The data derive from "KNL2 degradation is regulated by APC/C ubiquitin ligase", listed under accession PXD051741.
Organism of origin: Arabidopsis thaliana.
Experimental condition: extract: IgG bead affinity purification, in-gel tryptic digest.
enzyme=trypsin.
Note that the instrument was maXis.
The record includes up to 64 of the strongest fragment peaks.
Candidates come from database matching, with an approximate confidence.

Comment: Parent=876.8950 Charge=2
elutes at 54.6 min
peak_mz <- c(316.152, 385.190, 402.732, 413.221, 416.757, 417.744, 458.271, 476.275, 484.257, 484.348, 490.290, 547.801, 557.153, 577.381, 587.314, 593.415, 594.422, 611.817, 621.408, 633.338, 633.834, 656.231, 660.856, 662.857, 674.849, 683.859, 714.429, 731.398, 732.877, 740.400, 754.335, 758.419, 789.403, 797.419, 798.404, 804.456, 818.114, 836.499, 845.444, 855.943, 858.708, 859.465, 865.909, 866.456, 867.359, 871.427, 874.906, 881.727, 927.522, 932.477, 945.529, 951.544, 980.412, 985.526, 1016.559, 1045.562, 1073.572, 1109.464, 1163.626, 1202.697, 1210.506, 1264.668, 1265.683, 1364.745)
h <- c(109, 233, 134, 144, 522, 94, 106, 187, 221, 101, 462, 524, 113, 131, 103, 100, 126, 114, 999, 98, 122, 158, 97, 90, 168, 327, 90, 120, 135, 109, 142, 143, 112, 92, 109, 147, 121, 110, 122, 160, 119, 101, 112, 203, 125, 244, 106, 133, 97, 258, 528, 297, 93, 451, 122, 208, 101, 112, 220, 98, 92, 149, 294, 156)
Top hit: DSLLNTEDSLEEMEK, probable, 90%
Modified residues: none
Theoretical neutral mass: 1751.7771 Da
Mass error: -1.0 ppm
Matched intensity: 3%
Bonds covered: 4 of 14
Observed mass: 1751.775 Da
Stretches of unproven order: D1-L3, L4-N5, D8-K15
Fragment ions: y8+ 980.412, y9+ +E 1109.464, y10+ +T 1210.506, b3+ +DSL 316.152